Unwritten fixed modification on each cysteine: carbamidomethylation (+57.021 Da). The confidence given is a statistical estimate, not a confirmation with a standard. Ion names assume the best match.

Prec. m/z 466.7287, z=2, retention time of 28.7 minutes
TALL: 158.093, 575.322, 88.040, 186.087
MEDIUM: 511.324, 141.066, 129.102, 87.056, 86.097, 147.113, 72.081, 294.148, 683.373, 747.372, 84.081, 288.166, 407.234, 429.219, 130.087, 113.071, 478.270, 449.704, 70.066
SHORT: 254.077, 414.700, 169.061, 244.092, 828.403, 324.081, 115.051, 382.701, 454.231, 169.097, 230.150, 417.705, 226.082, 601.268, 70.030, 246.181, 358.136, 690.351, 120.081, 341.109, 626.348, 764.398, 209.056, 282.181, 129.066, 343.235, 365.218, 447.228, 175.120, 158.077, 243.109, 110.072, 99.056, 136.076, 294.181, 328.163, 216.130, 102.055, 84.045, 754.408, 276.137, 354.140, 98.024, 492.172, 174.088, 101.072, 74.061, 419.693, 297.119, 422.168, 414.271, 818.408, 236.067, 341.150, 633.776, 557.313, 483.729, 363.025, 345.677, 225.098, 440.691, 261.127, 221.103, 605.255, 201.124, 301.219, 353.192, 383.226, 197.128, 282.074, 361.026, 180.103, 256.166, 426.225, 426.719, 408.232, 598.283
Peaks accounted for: {"y1": 147.11, "y2": 294.15, "y3": 407.23, "y4": 478.27, "y5": 575.32, "y5++": 288.17, "y6": 690.35, "y6++": 345.68, "y7": 747.37, "y8": 818.41, "b2": 186.09, "b3": 243.11, "b4": 358.14, "y1-H2O": 129.10, "y1-NH3": 130.09, "y2-CH4SO": 230.15, "y2-H2O": 276.14, "y3-CH4SO": 343.24, "y4-CH4SO": 414.27, "y5-CH4SO": 511.32, "y5-CH4SO++": 256.17, "y6-CH4SO": 626.35, "y7-CH4SO": 683.37, "y8-CH4SO": 754.41, "b2-NH3": 169.06, "b3-H2O": 225.10, "b3-NH3": 226.08, "b4-NH3": 341.11, "a1": 87.06, "a2": 158.09, "internal-AG-CO": 101.07, "internal-AG": 129.07, "internal-PA": 169.10, "internal-AGD": 244.09, "internal-LM[Oxidation]": 261.13, "internal-PAL": 282.18, "internal-PALM[Oxidation]": 429.22, "imm. P": 70.07, "imm. K-NH3": 84.08, "imm. L/I": 86.10, "imm. D": 88.04}
Best match: NAGDPALM[Oxidation]K (99%)
Modifications: oxidation on M8
Monoisotopic mass: 931.4433 Da
Explained intensity: 71%
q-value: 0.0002
Protein match: Putative RagA protein (PBR_0001, D8DXH1)
Residues the ladder does not order: none

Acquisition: The biological material was derived from Segatella baroniae B14. Sample details: strain: B14; material: cells; medium: M2-B. The peptides result from digestion with trypsin. How were the spectra acquired? On Q Exactive HF, using HCD.